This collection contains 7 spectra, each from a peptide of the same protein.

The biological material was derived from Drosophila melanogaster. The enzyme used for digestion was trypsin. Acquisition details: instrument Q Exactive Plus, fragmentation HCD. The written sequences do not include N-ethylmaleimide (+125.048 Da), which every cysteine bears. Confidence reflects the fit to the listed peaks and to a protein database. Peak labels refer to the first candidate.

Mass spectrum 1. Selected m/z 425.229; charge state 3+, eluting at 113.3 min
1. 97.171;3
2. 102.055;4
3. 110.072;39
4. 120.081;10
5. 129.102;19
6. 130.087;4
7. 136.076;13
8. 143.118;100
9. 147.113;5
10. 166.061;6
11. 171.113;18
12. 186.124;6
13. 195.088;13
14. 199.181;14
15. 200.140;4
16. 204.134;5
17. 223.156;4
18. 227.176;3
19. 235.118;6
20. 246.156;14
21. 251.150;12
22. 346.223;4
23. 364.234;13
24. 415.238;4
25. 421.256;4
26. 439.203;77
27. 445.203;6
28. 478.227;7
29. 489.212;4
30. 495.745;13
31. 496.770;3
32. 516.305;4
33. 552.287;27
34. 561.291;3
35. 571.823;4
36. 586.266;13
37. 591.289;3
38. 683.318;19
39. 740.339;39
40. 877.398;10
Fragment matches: 147.113 [y1 +K], 204.134 [y2 +G], 489.212 [y4 +GC], 586.266 [y5 +P], 683.318 [y6 +P], 740.339 [y7 +G], 877.398 [y8 +H], 439.203 [y8^2+], 495.745 [y9^2+ +L], 552.287 [y10^2+ +L], 171.113 [b2 +GL], 129.102 [y1-H2O], 130.087 [y1-NH3], 186.124 [y2-H2O], 143.118 [a2], 195.088 [internal HG], 199.181 [internal LL-CO], 223.156 [internal LH-CO], 227.176 [internal LL], 251.150 [internal LH], 364.234 [internal LLH], 421.256 [internal LLHG], 110.072 [imm H]
Best candidate: GLLLHGPPGCGK, 0.99

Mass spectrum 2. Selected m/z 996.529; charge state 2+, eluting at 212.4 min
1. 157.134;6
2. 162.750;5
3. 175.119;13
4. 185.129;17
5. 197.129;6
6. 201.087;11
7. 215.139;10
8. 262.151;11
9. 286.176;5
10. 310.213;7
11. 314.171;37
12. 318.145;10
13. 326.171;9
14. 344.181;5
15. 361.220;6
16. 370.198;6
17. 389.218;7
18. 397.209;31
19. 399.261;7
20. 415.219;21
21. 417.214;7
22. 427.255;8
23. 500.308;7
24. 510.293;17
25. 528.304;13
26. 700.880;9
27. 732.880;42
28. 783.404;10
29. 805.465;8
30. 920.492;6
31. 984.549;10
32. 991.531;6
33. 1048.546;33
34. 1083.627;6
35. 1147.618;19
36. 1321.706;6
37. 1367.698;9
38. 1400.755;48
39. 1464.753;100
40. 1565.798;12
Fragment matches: 175.119 [y1 +R], 262.151 [y2 +S], 361.220 [y3 +V], 805.465 [y7], 920.492 [y8 +D], 991.531 [y9 +A], 1048.546 [y10 +G], 1147.618 [y11 +V], 1367.698 [y13 +GY], 1464.753 [y14 +P], 732.880 [y14^2+], 1565.798 [y15 +T], 783.404 [y15^2+], 185.129 [b2 +IA], 314.171 [b3 +E], 427.255 [b4 +L], 528.304 [b5 +T], 984.549 [y10-CH4SO], 1400.755 [y14-CH4SO], 700.880 [y14-CH4SO^2+], 510.293 [b5-H2O], 157.134 [a2], 286.176 [a3], 399.261 [a4], 500.308 [a5], 197.129 [internal LT-H2O], 201.087 [internal AE], 215.139 [internal LT], 318.145 [internal PGY], 326.171 [internal ELT-H2O], 344.181 [internal ELT], 415.219 [internal AELT], 417.214 [internal PGYV]
Best candidate: IAELTPGYVGADLM[+15.9949]ALVSR, 0.99

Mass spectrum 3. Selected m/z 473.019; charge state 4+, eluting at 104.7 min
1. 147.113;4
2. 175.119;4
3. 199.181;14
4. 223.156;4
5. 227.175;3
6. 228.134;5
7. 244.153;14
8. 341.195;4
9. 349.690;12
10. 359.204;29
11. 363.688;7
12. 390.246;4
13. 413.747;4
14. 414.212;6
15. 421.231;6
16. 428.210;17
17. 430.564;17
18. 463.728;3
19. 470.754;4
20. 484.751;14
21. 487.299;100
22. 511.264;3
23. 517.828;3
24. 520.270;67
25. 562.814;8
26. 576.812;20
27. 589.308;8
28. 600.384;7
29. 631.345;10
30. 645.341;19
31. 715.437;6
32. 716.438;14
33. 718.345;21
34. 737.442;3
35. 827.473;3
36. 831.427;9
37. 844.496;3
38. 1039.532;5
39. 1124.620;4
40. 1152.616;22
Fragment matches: 147.113 [y1 +K], 390.246 [y3 +SR], 487.299 [y4 +P], 244.153 [y4^2+], 600.384 [y5 +I], 737.442 [y6 +H], 517.828 [y9^2+ +IAI], 589.308 [b5], 363.688 [b6^2+ +H], 428.210 [b7^2+ +E], 484.751 [b8^2+ +I], 1039.532 [b9 +A], 520.270 [b9^2+], 1152.616 [b10 +I], 576.812 [b10^2+], 645.341 [b11^2+ +H], 430.564 [b11^3+], 511.264 [b9-H2O^2+], 1124.620 [a10], 341.195 [internal PSR]
Best candidate: IGRFDHEIAIHIPSRK, 0.99

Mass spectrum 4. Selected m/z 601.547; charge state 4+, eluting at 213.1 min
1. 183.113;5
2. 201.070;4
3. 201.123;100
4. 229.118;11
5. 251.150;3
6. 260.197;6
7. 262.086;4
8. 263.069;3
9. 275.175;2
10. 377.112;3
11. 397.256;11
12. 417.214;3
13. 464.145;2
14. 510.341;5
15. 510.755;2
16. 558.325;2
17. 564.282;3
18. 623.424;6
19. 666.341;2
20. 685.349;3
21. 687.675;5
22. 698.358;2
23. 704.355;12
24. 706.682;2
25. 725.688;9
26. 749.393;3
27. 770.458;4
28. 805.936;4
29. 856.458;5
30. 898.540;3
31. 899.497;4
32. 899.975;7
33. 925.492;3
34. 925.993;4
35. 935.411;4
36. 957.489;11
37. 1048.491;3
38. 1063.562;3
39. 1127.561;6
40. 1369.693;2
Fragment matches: 260.197 [y2 +IK], 397.256 [y3 +H], 510.341 [y4 +I], 623.424 [y5 +L], 770.458 [y6 +M[+15.9949]], 899.497 [y7 +E], 1127.561 [y8 +C], 564.282 [y8^2+], 1369.693 [y10 +EL], 685.349 [y10^2+], 749.393 [y11^2+ +K], 805.936 [y12^2+ +L], 856.458 [y13^2+ +T], 899.975 [y14^2+ +S], 957.489 [y15^2+ +D], 687.675 [y16^3+ +M[+15.9949]], 706.682 [y17^3+ +G], 725.688 [y18^3+ +G], 229.118 [b2 +DI], 1063.562 [y8-CH4SO], 925.492 [y15-CH4SO^2+], 201.123 [a2], 251.150 [internal IH], 262.086 [internal GGM[+15.9949]], 263.069 [internal M[+15.9949]D], 377.112 [internal GGM[+15.9949]D], 925.993 [y15-CH4SO^2+ isotope]
Best candidate: DIGGM[+15.9949]DSTLKELCEM[+15.9949]LIHIK, 0.99

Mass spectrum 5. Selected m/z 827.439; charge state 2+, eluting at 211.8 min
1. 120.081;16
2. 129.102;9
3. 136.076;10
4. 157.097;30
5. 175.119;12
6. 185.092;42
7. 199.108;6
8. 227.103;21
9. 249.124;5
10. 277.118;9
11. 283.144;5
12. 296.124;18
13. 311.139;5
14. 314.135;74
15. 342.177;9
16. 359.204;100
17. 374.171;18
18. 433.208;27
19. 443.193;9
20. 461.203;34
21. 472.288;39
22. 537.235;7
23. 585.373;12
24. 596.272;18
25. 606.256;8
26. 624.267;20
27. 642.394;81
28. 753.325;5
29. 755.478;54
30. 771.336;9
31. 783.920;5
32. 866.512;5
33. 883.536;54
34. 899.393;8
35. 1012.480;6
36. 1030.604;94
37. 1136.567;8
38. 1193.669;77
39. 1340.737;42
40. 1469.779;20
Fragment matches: 175.119 [y1 +R], 359.204 [y3 +PS], 472.288 [y4 +L], 585.373 [y5 +L], 642.394 [y6 +G], 755.478 [y7 +L], 883.536 [y8 +Q], 1030.604 [y9 +F], 1193.669 [y10 +Y], 1340.737 [y11 +F], 1469.779 [y12 +E], 783.920 [y13^2+ +P], 185.092 [b2 +SP], 314.135 [b3 +E], 461.203 [b4 +F], 624.267 [b5 +Y], 771.336 [b6 +F], 899.393 [b7 +Q], 1012.480 [b8 +L], 342.177 [y3-NH3], 866.512 [y8-NH3], 296.124 [b3-H2O], 443.193 [b4-H2O], 606.256 [b5-H2O], 753.325 [b6-H2O], 157.097 [a2], 433.208 [a4], 596.272 [a5], 199.108 [internal PE-CO], 227.103 [internal PE], 249.124 [internal EF-CO], 277.118 [internal EF], 283.144 [internal FY-CO], 311.139 [internal FY], 374.171 [internal PEF], 537.235 [internal PEFY], 120.081 [imm F], 136.076 [imm Y]
Best candidate: SPEFYFQLGLLPSR, 0.99

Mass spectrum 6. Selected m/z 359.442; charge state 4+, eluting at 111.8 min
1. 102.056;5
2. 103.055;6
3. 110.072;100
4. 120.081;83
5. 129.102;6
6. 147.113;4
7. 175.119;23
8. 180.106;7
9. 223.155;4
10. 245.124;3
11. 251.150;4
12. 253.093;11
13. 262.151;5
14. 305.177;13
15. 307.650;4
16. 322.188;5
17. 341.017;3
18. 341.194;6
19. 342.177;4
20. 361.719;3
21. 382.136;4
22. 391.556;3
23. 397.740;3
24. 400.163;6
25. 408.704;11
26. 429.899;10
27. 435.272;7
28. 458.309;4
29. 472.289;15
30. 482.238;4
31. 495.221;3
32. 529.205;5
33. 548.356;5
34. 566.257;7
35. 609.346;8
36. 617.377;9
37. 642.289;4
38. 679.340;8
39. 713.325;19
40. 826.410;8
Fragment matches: 175.119 [y1 +R], 262.151 [y2 +S], 180.106 [y3^2+ +P], 472.289 [y4 +I], 609.346 [y5 +H], 305.177 [y5^2+], 361.719 [y6^2+ +I], 391.556 [y10^3+], 429.899 [y11^3+ +D], 400.163 [b3 +FDH], 529.205 [b4 +E], 642.289 [b5 +I], 713.325 [b6 +A], 826.410 [b7 +I], 482.238 [b8^2+ +H], 245.124 [y2-NH3], 341.194 [y3-H2O], 342.177 [y3-NH3], 223.155 [internal IH-CO], 251.150 [internal IH], 253.093 [internal DH], 322.188 [internal AIH], 382.136 [internal DHE], 435.272 [internal IAIH], 495.221 [internal DHEI], 102.056 [imm E], 110.072 [imm H], 120.081 [imm F]
Best candidate: FDHEIAIHIPSR, 0.99

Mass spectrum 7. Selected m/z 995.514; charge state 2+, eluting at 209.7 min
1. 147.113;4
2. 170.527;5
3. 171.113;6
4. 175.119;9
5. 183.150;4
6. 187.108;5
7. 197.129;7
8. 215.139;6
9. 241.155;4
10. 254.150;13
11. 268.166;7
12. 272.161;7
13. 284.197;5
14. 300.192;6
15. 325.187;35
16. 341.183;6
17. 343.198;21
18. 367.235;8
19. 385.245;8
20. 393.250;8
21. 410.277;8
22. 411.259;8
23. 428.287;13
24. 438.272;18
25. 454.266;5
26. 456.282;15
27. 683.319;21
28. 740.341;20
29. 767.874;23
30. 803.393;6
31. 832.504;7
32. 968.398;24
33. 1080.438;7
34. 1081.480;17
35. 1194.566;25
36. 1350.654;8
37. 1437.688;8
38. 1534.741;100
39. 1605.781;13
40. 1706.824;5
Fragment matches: 147.113 [y1 +K], 683.319 [y6], 740.341 [y7 +G], 968.398 [y8 +C], 1081.480 [y9 +L], 1194.566 [y10 +L], 1350.654 [y12 +GV], 1437.688 [y13 +S], 1534.741 [y14 +P], 767.874 [y14^2+], 1605.781 [y15 +A], 803.393 [y15^2+], 1706.824 [y16 +T], 171.113 [b2 +LG], 284.197 [b3 +L], 385.245 [b4 +T], 456.282 [b5 +A], 187.108 [y2-NH3], 367.235 [b4-H2O], 438.272 [b5-H2O], 428.287 [a5], 197.129 [internal LT-H2O], 215.139 [internal LT], 254.150 [internal GLT-H2O], 272.161 [internal GLT], 341.183 [internal PSGV], 343.198 [internal GLTA], 454.266 [internal PSGVL]
Best candidate: LGLTAPSGVLLCGPPGCGK, 0.99

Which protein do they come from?
Smallminded, isoform A (smid, Q9VS62).

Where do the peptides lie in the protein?
DIGGMDSTLKELCEMLIHIK (252-271), SPEFYFQLGLLPSR (272-285), GLLLHGPPGCGK (286-297), IGRFDHEIAIHIPSRK (409-424), FDHEIAIHIPSR (412-423), IAELTPGYVGADLMALVSR (448-466), LGLTAPSGVLLCGPPGCGK (691-709).

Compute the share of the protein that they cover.
Together they cover 100 out of 944 residues (11%).